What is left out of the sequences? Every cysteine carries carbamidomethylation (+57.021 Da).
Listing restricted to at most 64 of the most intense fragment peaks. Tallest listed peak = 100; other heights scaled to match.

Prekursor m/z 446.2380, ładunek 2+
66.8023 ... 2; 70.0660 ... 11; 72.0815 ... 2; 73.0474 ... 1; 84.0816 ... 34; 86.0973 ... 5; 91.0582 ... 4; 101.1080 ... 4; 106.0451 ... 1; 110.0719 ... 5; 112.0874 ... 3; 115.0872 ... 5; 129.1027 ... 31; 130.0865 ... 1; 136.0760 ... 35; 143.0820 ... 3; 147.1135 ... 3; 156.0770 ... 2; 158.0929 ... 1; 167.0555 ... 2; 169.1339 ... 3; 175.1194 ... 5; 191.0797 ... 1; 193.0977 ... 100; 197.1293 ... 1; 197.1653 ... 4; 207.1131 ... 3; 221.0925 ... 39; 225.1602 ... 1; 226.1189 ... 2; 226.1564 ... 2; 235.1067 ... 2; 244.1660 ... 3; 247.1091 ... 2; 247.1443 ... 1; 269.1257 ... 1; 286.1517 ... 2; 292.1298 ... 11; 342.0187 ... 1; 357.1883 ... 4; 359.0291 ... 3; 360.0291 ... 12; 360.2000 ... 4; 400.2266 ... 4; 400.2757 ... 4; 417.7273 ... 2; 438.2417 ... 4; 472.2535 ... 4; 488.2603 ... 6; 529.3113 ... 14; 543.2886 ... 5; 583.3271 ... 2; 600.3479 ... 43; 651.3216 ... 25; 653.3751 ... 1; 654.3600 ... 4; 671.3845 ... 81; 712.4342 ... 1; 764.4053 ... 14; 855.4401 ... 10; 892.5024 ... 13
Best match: GYAAERPK (99%)
Modifications: none | Chemical formula: C39H62N12O12 | Theoretical neutral mass: 890.4610 Da | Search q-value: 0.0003 | Source protein: ABC transporter glutamine-binding protein GlnH (glnH3, A0ABY3Z228) | Residues: 228-235 | Observed mass: 890.461 Da
Peak annotations:
immonium P 70.0660
immonium K-NH3 84.0816
immonium K 101.1080
immonium R-NH3 112.0874
int(AA-CO) 115.0872
y1-H2O 129.1027
y1-NH3 130.0865
immonium Y 136.0760
int(AA) 143.0820
y1 147.1135
a2 193.0977
int(YA-CO) 207.1131
b2 221.0925
y2-H2O 226.1564
int(YA) 235.1067
y2 244.1660
int(ER) 286.1517
b3 292.1298
int(AER) 357.1883
y7++ 417.7273
y4 529.3113
y5-NH3 583.3271
y5 600.3479
y6-H2O 653.3751
y6-NH3 654.3600
y6 671.3845

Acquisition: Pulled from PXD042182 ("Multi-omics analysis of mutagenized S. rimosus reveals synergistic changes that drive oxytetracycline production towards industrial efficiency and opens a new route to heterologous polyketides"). The sample was obtained from Streptomyces rimosus subsp. rimosus. Multi-omics comparison of wild-type Streptomyces rimosus with a classical-mutagenesis oxytetracycline hyperproducer, and a derivative in which the oxytetracycline cluster was deleted, grown in mannitol minimal medium. Label-free proteomes were taken during the oxytetracycline production phase (24 h) in biological triplicates. The runs here are MaxQuant peak-list partitions that each contain spectra from all samples. Experimental condition: material: cells. Cleaved with trypsin. Measurements were performed with Q Exactive HF as the instrument. The software merged each recognised isotope cluster into one peak at charge 1.